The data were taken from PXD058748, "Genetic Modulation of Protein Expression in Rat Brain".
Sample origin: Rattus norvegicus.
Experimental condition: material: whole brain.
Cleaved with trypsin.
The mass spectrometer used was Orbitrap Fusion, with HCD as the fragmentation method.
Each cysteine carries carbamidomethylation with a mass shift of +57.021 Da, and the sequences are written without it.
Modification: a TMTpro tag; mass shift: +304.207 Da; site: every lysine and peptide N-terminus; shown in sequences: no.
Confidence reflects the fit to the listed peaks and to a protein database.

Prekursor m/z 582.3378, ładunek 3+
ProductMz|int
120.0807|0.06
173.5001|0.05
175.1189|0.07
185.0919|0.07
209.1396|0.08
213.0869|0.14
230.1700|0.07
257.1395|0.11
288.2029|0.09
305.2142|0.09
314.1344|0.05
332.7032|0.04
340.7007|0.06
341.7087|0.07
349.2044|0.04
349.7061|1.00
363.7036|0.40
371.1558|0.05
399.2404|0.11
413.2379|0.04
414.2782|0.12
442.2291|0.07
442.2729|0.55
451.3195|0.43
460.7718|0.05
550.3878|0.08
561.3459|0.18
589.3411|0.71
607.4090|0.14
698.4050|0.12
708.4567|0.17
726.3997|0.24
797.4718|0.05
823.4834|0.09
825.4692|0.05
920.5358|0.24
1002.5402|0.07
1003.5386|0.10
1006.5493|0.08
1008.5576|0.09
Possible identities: {"HFHVPDTGVK": "99%"}
PTMs: only the fixed ones
Elemental formula: C68[13C]14H127N17[15N]4O20
Intensity explained: 65%
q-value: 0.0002
Protein's organism: Rattus norvegicus
Observed mass: 1743.992 Da
Order taken from the database: none
Identified fragments: 451.32 y1; 550.39 y2; 607.41 y3; 708.46 y4; 823.48 y5; 920.54 y6; 460.77 y6(2+); 442.27 b1; 589.34 b2; 726.40 b3; 363.70 b3(2+); 825.47 b4; 413.24 b4(2+); 414.28 a1; 561.35 a2; 698.41 a3; 797.47 a4; 185.09 internal-PD-28; 213.09 internal-PD; 314.13 internal-PDT; 371.16 internal-PDTG; 120.08 Imm-F; 305.21 cleaved tag